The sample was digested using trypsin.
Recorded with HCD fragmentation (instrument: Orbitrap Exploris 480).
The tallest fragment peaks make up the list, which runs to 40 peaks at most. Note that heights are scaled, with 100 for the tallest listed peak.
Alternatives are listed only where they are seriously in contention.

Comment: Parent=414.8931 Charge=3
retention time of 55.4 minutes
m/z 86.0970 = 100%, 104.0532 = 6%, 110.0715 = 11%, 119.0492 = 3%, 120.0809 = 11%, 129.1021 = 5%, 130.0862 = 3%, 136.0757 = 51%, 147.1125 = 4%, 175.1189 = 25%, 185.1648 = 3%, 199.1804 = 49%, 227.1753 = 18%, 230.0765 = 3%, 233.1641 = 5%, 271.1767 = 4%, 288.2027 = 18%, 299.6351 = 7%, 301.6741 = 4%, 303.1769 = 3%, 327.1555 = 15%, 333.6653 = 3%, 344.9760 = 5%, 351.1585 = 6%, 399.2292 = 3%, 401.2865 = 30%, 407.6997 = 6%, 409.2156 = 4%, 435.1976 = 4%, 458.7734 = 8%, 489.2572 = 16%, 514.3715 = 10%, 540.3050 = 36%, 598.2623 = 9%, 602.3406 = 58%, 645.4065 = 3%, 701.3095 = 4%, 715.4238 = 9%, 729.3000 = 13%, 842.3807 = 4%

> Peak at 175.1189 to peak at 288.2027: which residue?
Gap of 113.0838 observed, consistent with residue mass 113.0841 for leucine or isoleucine (L/I).

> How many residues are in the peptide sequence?
9 residues in total.

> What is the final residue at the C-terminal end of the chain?
Arginine [R].

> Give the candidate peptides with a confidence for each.
YYRDMLLIR 99%

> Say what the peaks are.
86.0970 imm(L/I); 136.0757 imm(Y); 199.1804 internal-LL-CO; 540.3050 y8 2+; 401.2865 y3; 175.1189 y1; 227.1753 internal-LL; 288.2027 y2; 729.3000 b5; 514.3715 y4; 598.2623 b4; 458.7734 y7 2+; 299.6351 b4 2+; 104.0532 imm(M); 842.3807 b6; 271.1767 y2-NH3; 409.2156 p-NH3 3+; 701.3095 a5; 435.1976 internal-YRD; 645.4065 y5

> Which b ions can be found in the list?
b4, b5 and b6.

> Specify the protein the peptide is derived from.
Pyruvate dehydrogenase E1 component subunit alpha (pdhA, A1B8W4), residues 22 to 30.

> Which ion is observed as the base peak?
That peak, m/z 86.0970, is imm(L/I): the immonium ion of leucine or isoleucine.

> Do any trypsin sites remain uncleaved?
The peptide has 1, after R3.